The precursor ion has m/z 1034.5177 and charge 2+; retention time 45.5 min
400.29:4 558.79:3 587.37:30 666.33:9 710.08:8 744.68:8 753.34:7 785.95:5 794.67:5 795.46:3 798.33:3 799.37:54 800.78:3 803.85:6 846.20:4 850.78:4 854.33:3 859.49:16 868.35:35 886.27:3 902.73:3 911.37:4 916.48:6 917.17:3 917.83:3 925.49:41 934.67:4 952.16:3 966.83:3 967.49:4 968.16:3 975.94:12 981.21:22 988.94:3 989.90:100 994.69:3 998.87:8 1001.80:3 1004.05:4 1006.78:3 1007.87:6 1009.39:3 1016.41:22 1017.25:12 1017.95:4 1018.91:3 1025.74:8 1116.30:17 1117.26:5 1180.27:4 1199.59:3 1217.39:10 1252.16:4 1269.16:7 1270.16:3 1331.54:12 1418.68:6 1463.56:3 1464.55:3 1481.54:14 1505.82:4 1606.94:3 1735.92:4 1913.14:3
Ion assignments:
mz,ion
952.16,y9+
1481.54,y14+
587.37,b1+
799.37,b3+
886.27,b4+
1116.30,b6+
1217.39,b7+
1331.54,b8+
1418.68,b9+
1505.82,b10+
1735.92,b12+
925.49,b13++
989.90,b14++
1463.56,y14-H2O+
1464.55,y14-NH3+
666.33,b2-H2O+
1199.59,b7-H2O+
859.49,b12-H2O++
868.35,b4-H2O+ or b12++
981.21,b14-H2O++ or b14-NH3++
1117.26,b6+ isotope
Possible sequences: {"[TMT6plex]-K[TMT6plex]PDSMVTNSSTENEA": "99%"}
Elemental formula: C79[13C]8H144N20[15N]2O33S; Theoretical neutral mass: 2067.0196 Da; Share of listed intensity explained: 65%; Bond coverage: 11 of 14; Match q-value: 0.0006; Source protein: Cytoplasmic dynein 1 light intermediate chain 2 (DYNC1LI2, O43237); Protein's organism: Homo sapiens; Order not fixed by the main ion series: P2-D3, M5-V6, T11-E12

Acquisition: Taxon: Homo sapiens. The sample was digested using trypsin. Mass spectrometer Orbitrap Fusion, fragmentation CID. Fragment masses are of low resolution, good to about 0.5 m/z.